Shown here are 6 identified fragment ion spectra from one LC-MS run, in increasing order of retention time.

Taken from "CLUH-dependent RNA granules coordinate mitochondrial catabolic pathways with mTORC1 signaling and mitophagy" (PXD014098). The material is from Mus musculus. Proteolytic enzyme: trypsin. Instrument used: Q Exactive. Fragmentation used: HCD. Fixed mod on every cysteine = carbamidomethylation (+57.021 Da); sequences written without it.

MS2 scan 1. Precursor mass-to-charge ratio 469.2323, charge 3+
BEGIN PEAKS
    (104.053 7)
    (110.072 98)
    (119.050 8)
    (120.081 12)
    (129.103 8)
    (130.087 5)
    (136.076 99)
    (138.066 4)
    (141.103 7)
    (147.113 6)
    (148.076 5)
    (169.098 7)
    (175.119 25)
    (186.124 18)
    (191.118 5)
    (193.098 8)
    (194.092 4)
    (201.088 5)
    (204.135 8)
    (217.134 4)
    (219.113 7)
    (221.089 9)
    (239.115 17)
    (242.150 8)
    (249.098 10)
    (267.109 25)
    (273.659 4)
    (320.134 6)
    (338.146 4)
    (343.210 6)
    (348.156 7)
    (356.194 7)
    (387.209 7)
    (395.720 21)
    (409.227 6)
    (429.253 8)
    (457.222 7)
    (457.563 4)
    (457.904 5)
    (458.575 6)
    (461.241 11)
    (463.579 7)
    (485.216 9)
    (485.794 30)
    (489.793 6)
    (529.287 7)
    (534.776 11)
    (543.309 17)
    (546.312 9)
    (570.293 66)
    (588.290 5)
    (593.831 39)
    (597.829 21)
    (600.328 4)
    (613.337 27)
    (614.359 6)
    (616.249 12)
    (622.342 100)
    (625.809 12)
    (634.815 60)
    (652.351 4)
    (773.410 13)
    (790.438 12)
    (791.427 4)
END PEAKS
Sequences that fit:
1. HEAFMPFSAGRR	almost certain
Peak assignments:
BEGIN PEAKS
    (104.053 7) immonium M
    (110.072 98) immonium H
    (119.050 8) n/a
    (120.081 12) immonium F
    (129.103 8) n/a
    (130.087 5) n/a
    (136.076 99) n/a
    (138.066 4) n/a
    (141.103 7) n/a
    (147.113 6) n/a
    (148.076 5) n/a
    (169.098 7) n/a
    (175.119 25) y1+
    (186.124 18) n/a
    (191.118 5) int AF-CO
    (193.098 8) n/a
    (194.092 4) n/a
    (201.088 5) int EA
    (204.135 8) n/a
    (217.134 4) n/a
    (219.113 7) int AF
    (221.089 9) n/a
    (239.115 17) a2+
    (242.150 8) n/a
    (249.098 10) b2-H2O+
    (267.109 25) b2+
    (273.659 4) y5++
    (320.134 6) b3-H2O+
    (338.146 4) b3+
    (343.210 6) n/a
    (348.156 7) b6-H2O++
    (356.194 7) n/a
    (387.209 7) y7-NH3++
    (395.720 21) y7++
    (409.227 6) n/a
    (429.253 8) n/a
    (457.222 7) a4+
    (457.563 4) n/a
    (457.904 5) n/a
    (458.575 6) n/a
    (461.241 11) y8++
    (463.579 7) n/a
    (485.216 9) b4+
    (485.794 30) n/a
    (489.793 6) n/a
    (529.287 7) y5-NH3+
    (534.776 11) y9++
    (543.309 17) n/a
    (546.312 9) y5+
    (570.293 66) y10++
    (588.290 5) n/a
    (593.831 39) n/a
    (597.829 21) n/a
    (600.328 4) n/a
    (613.337 27) n/a
    (614.359 6) n/a
    (616.249 12) n/a
    (622.342 100) n/a
    (625.809 12) y11-H2O++
    (634.815 60) y11++
    (652.351 4) n/a
    (773.410 13) y7-NH3+
    (790.438 12) y7+
    (791.427 4) n/a
END PEAKS

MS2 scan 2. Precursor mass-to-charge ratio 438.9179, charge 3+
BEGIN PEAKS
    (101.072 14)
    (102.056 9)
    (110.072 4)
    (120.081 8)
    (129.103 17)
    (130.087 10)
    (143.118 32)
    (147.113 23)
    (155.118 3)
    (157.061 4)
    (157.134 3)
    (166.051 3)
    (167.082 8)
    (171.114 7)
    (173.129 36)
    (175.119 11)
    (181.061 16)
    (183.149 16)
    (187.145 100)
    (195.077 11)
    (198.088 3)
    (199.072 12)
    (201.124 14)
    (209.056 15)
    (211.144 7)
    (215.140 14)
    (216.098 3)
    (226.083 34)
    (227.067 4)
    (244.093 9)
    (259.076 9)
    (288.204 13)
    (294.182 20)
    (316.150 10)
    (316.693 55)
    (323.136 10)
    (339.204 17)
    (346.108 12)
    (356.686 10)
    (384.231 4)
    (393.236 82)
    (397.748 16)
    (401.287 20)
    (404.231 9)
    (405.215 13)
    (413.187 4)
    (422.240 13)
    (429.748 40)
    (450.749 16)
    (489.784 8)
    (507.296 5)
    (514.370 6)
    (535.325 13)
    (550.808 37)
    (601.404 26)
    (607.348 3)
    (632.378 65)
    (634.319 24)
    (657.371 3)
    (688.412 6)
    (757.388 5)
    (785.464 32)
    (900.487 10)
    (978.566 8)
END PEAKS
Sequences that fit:
1. TLSLDPSGRQLK	almost certain
Peak assignments:
BEGIN PEAKS
    (101.072 14) immonium Q
    (102.056 9) n/a
    (110.072 4) n/a
    (120.081 8) n/a
    (129.103 17) y1-H2O+
    (130.087 10) y1-NH3+
    (143.118 32) n/a
    (147.113 23) y1+
    (155.118 3) n/a
    (157.061 4) n/a
    (157.134 3) n/a
    (166.051 3) n/a
    (167.082 8) n/a
    (171.114 7) n/a
    (173.129 36) n/a
    (175.119 11) n/a
    (181.061 16) n/a
    (183.149 16) n/a
    (187.145 100) a2+
    (195.077 11) n/a
    (198.088 3) n/a
    (199.072 12) n/a
    (201.124 14) n/a
    (209.056 15) n/a
    (211.144 7) n/a
    (215.140 14) b2+
    (216.098 3) n/a
    (226.083 34) n/a
    (227.067 4) n/a
    (244.093 9) n/a
    (259.076 9) n/a
    (288.204 13) n/a
    (294.182 20) n/a
    (316.150 10) int SLD
    (316.693 55) n/a
    (323.136 10) n/a
    (339.204 17) n/a
    (346.108 12) n/a
    (356.686 10) n/a
    (384.231 4) y7-H2O++
    (393.236 82) y7++
    (397.748 16) n/a
    (401.287 20) n/a
    (404.231 9) n/a
    (405.215 13) n/a
    (413.187 4) n/a
    (422.240 13) n/a
    (429.748 40) n/a
    (450.749 16) y8++
    (489.784 8) n/a
    (507.296 5) y9++
    (514.370 6) n/a
    (535.325 13) n/a
    (550.808 37) y10++
    (601.404 26) n/a
    (607.348 3) y11++
    (632.378 65) n/a
    (634.319 24) n/a
    (657.371 3) n/a
    (688.412 6) y6+
    (757.388 5) n/a
    (785.464 32) y7+
    (900.487 10) y8+
    (978.566 8) n/a
END PEAKS

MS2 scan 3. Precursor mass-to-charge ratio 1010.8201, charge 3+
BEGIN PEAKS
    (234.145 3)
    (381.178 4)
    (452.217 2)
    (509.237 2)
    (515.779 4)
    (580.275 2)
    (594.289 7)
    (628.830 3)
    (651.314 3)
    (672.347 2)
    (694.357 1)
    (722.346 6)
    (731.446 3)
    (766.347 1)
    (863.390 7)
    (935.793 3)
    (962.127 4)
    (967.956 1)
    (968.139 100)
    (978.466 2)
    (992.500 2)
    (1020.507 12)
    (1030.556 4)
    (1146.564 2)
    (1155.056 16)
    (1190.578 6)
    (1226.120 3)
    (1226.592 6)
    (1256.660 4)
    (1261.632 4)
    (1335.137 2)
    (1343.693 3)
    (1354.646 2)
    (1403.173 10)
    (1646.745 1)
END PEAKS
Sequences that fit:
1. GAPPGEAAAPGDGPGGGGSGGLSPEPSDRELVSK	highly likely
Peak assignments:
BEGIN PEAKS
    (234.145 3) y2+
    (381.178 4) int PPGE
    (452.217 2) int PPGEA
    (509.237 2) b6+
    (515.779 4) y9++
    (580.275 2) b7+
    (594.289 7) n/a
    (628.830 3) y11++
    (651.314 3) b8+
    (672.347 2) y12++
    (694.357 1) a9+
    (722.346 6) b9+
    (731.446 3) y6+
    (766.347 1) n/a
    (863.390 7) n/a
    (935.793 3) n/a
    (962.127 4) n/a
    (967.956 1) n/a
    (968.139 100) y32+++
    (978.466 2) n/a
    (992.500 2) n/a
    (1020.507 12) y22++
    (1030.556 4) y9+
    (1146.564 2) n/a
    (1155.056 16) y25++
    (1190.578 6) y26++
    (1226.120 3) n/a
    (1226.592 6) n/a
    (1256.660 4) y11+
    (1261.632 4) n/a
    (1335.137 2) n/a
    (1343.693 3) y12+
    (1354.646 2) y30++
    (1403.173 10) y31++
    (1646.745 1) n/a
END PEAKS

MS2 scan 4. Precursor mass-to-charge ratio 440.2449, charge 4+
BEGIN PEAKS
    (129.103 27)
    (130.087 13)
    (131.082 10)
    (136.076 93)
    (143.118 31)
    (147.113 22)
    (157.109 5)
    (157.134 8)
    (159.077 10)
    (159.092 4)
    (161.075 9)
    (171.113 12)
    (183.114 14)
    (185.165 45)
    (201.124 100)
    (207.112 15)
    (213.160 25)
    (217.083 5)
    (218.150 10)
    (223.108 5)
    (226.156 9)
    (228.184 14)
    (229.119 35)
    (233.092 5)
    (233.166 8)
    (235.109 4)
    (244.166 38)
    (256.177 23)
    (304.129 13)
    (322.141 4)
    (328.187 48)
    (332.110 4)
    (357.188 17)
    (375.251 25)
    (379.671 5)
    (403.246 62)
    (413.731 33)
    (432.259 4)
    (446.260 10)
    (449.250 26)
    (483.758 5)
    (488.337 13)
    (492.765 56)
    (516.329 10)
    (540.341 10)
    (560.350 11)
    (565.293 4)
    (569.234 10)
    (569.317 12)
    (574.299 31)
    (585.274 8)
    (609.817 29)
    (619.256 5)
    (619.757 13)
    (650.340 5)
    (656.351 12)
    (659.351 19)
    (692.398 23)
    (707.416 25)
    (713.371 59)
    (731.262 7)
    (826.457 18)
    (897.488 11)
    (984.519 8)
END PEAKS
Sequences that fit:
1. DIVLVAYSALGSHREK	almost certain
Peak assignments:
BEGIN PEAKS
    (129.103 27) y1-H2O+
    (130.087 13) y1-NH3+
    (131.082 10) int SA-CO
    (136.076 93) immonium Y
    (143.118 31) int VA-CO
    (147.113 22) y1+
    (157.109 5) n/a
    (157.134 8) n/a
    (159.077 10) int SA
    (159.092 4) n/a
    (161.075 9) n/a
    (171.113 12) int VA
    (183.114 14) n/a
    (185.165 45) int IV-CO
    (201.124 100) a2+
    (207.112 15) int AY-CO
    (213.160 25) int IV
    (217.083 5) n/a
    (218.150 10) n/a
    (223.108 5) n/a
    (226.156 9) n/a
    (228.184 14) n/a
    (229.119 35) b2+
    (233.092 5) n/a
    (233.166 8) n/a
    (235.109 4) int AY
    (244.166 38) n/a
    (256.177 23) n/a
    (304.129 13) int AYS-H2O
    (322.141 4) int AYS
    (328.187 48) b3+
    (332.110 4) n/a
    (357.188 17) y6++
    (375.251 25) n/a
    (379.671 5) n/a
    (403.246 62) n/a
    (413.731 33) y7++
    (432.259 4) y3+
    (446.260 10) n/a
    (449.250 26) y8++
    (483.758 5) y9-H2O++
    (488.337 13) n/a
    (492.765 56) y9++
    (516.329 10) n/a
    (540.341 10) b5+
    (560.350 11) n/a
    (565.293 4) y10-H2O++
    (569.234 10) n/a
    (569.317 12) y4+
    (574.299 31) y10++
    (585.274 8) n/a
    (609.817 29) y11++
    (619.256 5) n/a
    (619.757 13) n/a
    (650.340 5) y12-H2O++
    (656.351 12) y5+
    (659.351 19) y12++
    (692.398 23) n/a
    (707.416 25) n/a
    (713.371 59) y6+
    (731.262 7) n/a
    (826.457 18) y7+
    (897.488 11) y8+
    (984.519 8) y9+
END PEAKS

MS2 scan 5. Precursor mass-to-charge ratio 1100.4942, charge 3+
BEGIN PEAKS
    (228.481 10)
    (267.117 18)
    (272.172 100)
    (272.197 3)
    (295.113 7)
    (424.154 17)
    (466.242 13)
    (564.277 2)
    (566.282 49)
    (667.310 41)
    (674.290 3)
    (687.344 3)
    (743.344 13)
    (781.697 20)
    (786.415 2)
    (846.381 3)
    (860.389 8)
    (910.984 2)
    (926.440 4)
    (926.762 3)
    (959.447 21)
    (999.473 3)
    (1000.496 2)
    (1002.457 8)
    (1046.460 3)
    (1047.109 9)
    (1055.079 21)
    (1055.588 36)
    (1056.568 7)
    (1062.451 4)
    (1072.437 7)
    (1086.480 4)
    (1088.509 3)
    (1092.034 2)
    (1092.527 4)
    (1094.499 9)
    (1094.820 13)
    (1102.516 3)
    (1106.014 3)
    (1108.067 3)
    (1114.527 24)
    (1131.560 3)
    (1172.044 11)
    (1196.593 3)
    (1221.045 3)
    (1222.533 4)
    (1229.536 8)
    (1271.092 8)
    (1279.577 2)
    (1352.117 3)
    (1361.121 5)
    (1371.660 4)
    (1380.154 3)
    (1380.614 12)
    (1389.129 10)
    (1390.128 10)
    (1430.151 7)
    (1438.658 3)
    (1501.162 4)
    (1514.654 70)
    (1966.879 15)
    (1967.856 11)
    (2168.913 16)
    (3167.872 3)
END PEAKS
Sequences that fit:
1. YMEVGYVDDTEFVRFDSDAENPRYEPR	highly likely
Peak assignments:
BEGIN PEAKS
    (228.481 10) n/a
    (267.117 18) a2+
    (272.172 100) y2+
    (272.197 3) n/a
    (295.113 7) b2+
    (424.154 17) b3+
    (466.242 13) y7++
    (564.277 2) y4+
    (566.282 49) y9++
    (667.310 41) y11++
    (674.290 3) n/a
    (687.344 3) n/a
    (743.344 13) n/a
    (781.697 20) n/a
    (786.415 2) n/a
    (846.381 3) n/a
    (860.389 8) n/a
    (910.984 2) n/a
    (926.440 4) n/a
    (926.762 3) n/a
    (959.447 21) y24+++
    (999.473 3) y16++
    (1000.496 2) n/a
    (1002.457 8) y25+++
    (1046.460 3) n/a
    (1047.109 9) n/a
    (1055.079 21) n/a
    (1055.588 36) n/a
    (1056.568 7) n/a
    (1062.451 4) n/a
    (1072.437 7) b9+
    (1086.480 4) n/a
    (1088.509 3) n/a
    (1092.034 2) n/a
    (1092.527 4) n/a
    (1094.499 9) p-H2O+++
    (1094.820 13) p-NH3+++
    (1102.516 3) n/a
    (1106.014 3) y18-NH3++
    (1108.067 3) n/a
    (1114.527 24) y18++
    (1131.560 3) y9+
    (1172.044 11) y19++
    (1196.593 3) n/a
    (1221.045 3) y20-NH3++
    (1222.533 4) n/a
    (1229.536 8) y20++
    (1271.092 8) n/a
    (1279.577 2) n/a
    (1352.117 3) y22-NH3++
    (1361.121 5) n/a
    (1371.660 4) n/a
    (1380.154 3) n/a
    (1380.614 12) y23-NH3++
    (1389.129 10) y23++
    (1390.128 10) n/a
    (1430.151 7) y24-NH3++
    (1438.658 3) y24++
    (1501.162 4) n/a
    (1514.654 70) b25++
    (1966.879 15) b16+
    (1967.856 11) n/a
    (2168.913 16) b18+
    (3167.872 3) n/a
END PEAKS

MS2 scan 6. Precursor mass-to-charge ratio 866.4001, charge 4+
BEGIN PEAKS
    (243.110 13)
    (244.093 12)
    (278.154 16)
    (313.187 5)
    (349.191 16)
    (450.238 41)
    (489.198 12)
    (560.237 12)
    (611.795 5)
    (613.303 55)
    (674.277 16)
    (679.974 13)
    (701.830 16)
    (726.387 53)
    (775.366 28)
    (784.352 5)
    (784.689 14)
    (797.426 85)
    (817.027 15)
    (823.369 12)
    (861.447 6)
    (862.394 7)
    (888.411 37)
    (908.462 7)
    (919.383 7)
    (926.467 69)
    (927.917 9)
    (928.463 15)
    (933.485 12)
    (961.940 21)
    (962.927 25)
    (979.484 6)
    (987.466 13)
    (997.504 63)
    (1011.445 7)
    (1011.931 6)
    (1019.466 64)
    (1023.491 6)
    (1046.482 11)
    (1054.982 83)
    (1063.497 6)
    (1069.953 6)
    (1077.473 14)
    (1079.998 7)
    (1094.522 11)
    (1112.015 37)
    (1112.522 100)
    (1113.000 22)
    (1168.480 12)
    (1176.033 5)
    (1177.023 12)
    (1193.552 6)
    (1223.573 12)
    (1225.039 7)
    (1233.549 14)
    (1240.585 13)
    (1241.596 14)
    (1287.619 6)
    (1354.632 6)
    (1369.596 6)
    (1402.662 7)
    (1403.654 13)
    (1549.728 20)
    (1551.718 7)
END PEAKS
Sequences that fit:
1. IAQGAM(ox)YRGSVHDFPEFDANQDAEALYTAMK	almost certain
Peak assignments:
BEGIN PEAKS
    (243.110 13) int NQ
    (244.093 12) int QD
    (278.154 16) y2+
    (313.187 5) b3+
    (349.191 16) y3+
    (450.238 41) y4+
    (489.198 12) int DFPE
    (560.237 12) int PEFDA
    (611.795 5) y11-H2O++
    (613.303 55) y5+
    (674.277 16) int PEFDAN
    (679.974 13) b18+++
    (701.830 16) b13++
    (726.387 53) y6+
    (775.366 28) b14++
    (784.352 5) b21+++
    (784.689 14) b21+++ 13C
    (797.426 85) y7+
    (817.027 15) n/a
    (823.369 12) n/a
    (861.447 6) n/a
    (862.394 7) n/a
    (888.411 37) b16++
    (908.462 7) y8-H2O+
    (919.383 7) n/a
    (926.467 69) y8+
    (927.917 9) n/a
    (928.463 15) n/a
    (933.485 12) n/a
    (961.940 21) b17++
    (962.927 25) n/a
    (979.484 6) y9-H2O+
    (987.466 13) n/a
    (997.504 63) y9+
    (1011.445 7) n/a
    (1011.931 6) n/a
    (1019.466 64) b18++
    (1023.491 6) n/a
    (1046.482 11) b19-NH3++
    (1054.982 83) b19++
    (1063.497 6) n/a
    (1069.953 6) n/a
    (1077.473 14) n/a
    (1079.998 7) n/a
    (1094.522 11) y10-H2O+
    (1112.015 37) b20++
    (1112.522 100) y10+
    (1113.000 22) n/a
    (1168.480 12) n/a
    (1176.033 5) b21++
    (1177.023 12) n/a
    (1193.552 6) n/a
    (1223.573 12) y11-NH3+
    (1225.039 7) b22-NH3++
    (1233.549 14) b22++
    (1240.585 13) y11+
    (1241.596 14) y11+ 13C
    (1287.619 6) b12+
    (1354.632 6) y12+
    (1369.596 6) n/a
    (1402.662 7) b13+
    (1403.654 13) n/a
    (1549.728 20) b14+
    (1551.718 7) n/a
END PEAKS